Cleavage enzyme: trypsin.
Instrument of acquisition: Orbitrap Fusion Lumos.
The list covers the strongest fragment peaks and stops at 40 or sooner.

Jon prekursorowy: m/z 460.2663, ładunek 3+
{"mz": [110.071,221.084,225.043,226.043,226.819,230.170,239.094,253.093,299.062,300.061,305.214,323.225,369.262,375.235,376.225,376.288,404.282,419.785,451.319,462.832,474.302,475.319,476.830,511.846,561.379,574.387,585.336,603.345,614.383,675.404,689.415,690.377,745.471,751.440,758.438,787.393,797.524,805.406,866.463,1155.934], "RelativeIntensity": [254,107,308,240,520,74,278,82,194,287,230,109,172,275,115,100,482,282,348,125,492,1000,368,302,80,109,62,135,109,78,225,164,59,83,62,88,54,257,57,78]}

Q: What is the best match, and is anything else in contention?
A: (tmtpro)-VAVDSEVTVR - 99%

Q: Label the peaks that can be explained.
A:
intact tag	305.21
y3	375.24
a1	376.29
b1	404.28
y4	474.30
b2	475.32
b3	574.39
y5-18	585.34
y5	603.35
b4	689.42
y6	690.38
b5-18	758.44
y7-18	787.39
y7	805.41

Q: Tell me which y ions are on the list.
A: y3, y4, y5, y6 and y7.

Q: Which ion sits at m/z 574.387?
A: The signal at m/z 574.387 is annotated b3: the first 3 residues (VAV), charge 1+.